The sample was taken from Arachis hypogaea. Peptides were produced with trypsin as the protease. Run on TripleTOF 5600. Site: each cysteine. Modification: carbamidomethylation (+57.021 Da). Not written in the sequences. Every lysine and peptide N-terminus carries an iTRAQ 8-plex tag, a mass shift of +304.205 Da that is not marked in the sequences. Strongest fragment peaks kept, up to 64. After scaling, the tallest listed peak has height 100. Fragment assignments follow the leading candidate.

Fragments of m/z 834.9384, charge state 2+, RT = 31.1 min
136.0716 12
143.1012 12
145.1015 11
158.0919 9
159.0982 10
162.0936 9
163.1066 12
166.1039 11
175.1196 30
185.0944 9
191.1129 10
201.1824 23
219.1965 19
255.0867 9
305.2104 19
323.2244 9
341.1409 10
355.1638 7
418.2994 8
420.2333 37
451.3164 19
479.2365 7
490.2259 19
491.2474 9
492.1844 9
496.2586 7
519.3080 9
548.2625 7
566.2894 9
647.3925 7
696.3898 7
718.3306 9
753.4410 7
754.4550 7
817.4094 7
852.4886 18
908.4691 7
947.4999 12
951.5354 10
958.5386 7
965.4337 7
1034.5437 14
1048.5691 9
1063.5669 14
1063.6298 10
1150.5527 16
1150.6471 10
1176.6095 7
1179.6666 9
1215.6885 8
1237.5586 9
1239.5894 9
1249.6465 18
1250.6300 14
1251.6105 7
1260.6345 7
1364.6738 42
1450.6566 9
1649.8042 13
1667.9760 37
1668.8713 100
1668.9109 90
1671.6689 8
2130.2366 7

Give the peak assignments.
158.09 y1-NH3
175.12 y1
305.21 tag ion
420.23 b1
490.23 y4
519.31 b2
718.33 y6
817.41 y7
852.49 b5
951.54 b6
1150.55 y10
1179.67 b8
1249.65 y11
1668.87 p

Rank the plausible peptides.
DVSFVVLDEADR
Confidence: very high, 99%

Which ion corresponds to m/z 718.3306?
The signal at m/z 718.3306 is annotated y6: the last 6 residues (LDEADR), charge 1+.

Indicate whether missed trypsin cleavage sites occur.
Count: 0.